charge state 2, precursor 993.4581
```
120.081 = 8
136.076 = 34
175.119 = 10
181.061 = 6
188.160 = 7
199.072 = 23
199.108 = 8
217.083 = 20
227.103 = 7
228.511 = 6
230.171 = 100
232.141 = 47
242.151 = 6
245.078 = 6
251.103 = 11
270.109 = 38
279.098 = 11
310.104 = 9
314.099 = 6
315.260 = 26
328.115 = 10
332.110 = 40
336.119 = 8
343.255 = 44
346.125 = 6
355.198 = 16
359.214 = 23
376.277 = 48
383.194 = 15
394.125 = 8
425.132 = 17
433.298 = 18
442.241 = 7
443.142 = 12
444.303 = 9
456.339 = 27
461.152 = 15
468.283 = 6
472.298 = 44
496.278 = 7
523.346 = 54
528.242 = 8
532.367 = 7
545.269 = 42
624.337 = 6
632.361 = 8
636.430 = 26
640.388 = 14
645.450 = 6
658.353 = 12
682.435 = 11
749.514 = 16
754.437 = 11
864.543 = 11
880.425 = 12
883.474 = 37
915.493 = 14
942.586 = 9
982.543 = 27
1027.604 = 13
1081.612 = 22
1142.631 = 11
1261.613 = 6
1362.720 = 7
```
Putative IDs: {"(+42.01)-SSEDYGYDYDLLFK(+229.16)": "99%"}
Modified residues: acetylation on the N-terminus and a TMT 6/10/11-plex tag on K14 | Calculated monoisotopic mass: 1984.9145 Da | Cleavages seen: 11 of 13 | From protein: GTP-binding protein YPT31/YPT8 (YPT31, P38555) | Measured neutral mass: 1984.902 Da
Peak labels: {"y1 +K(+229.16)": 376.277, "y2 +F": 523.346, "y3 +L": 636.430, "y4 +L": 749.514, "y5 +D": 864.543, "y6 +Y": 1027.604, "y7 +D": 1142.631, "y9 +GY": 1362.720, "b2 +(+42.01)-SS": 217.083, "b3 +E": 346.125, "b4 +D": 461.152, "b2-H2O": 199.072, "b3-H2O": 328.115, "b4-H2O": 443.142, "SED-H2O internal": 314.099, "SED internal": 332.110, "DYG internal": 336.119, "DYD internal": 394.125, "imm(F)": 120.081, "imm(Y)": 136.076, "intact tag": 230.171}

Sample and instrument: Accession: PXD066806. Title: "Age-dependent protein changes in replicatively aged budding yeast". Source organism: Saccharomyces cerevisiae. The sample: strain: BY4743 (diploid); material: isolated nuclei. Protease used: trypsin. Instrument | Q Exactive.